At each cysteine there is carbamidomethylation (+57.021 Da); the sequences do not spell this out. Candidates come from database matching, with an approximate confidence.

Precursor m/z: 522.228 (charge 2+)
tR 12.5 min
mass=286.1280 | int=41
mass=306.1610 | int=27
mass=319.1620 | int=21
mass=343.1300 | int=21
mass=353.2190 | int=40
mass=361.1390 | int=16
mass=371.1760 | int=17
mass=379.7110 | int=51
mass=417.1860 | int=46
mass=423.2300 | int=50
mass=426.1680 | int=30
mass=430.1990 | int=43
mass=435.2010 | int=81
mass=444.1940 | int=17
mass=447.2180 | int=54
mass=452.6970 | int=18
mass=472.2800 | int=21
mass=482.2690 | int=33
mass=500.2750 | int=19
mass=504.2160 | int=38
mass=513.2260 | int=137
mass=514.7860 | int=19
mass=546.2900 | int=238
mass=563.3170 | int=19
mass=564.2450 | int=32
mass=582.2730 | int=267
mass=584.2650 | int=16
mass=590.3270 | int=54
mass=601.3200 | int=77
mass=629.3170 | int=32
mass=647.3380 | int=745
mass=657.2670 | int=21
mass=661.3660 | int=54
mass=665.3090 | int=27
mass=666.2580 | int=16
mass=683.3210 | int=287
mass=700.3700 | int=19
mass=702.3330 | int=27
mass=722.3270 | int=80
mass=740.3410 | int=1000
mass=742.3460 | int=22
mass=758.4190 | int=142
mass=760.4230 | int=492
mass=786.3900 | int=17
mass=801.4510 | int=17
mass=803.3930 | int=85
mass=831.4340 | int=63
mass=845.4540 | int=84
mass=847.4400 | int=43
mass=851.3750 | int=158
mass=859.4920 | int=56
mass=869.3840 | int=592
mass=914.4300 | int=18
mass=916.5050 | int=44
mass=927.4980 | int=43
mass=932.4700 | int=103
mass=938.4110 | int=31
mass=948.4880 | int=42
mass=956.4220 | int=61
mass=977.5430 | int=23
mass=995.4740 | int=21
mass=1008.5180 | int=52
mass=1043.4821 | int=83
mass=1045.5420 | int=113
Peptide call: SSEGTFEMR
ID confidence: secure, 99%
Could also be: none found
PTMs: none
Elemental formula: C42H66N12O17S
Calculated mass: 1042.4390 Da
Cleavages seen: 7 of 8
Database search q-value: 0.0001
Order taken from the database: M8-R9
Peak annotations: y2 (306.1610) | y3 (435.2010) | y4 (582.2730) | y5 (683.3210) | y6 (740.3410) | y7 (869.3840) | y8 (956.4220) | b4 (361.1390) | y3-H2O (417.1860) | y5-H2O (665.3090) | y6-H2O (722.3270) | y7-H2O (851.3750) | y8-H2O (938.4110) | b4-H2O (343.1300) | prec-H2O 2+ (513.2260)

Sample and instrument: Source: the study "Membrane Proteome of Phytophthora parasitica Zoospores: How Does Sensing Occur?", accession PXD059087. The sample comes from Phytophthora nicotianae. Recorded for this sample: material: zoospore flagella membrane fraction; time: zoospore stage; medium: V8 liquid medium, then 2% water agar for 7 days, zoospores released in water; extract: membrane-enriched (Mem-PER), SDS-PAGE gel band in-gel tryptic digest. Digested with trypsin. Spectra from timsTOF Pro.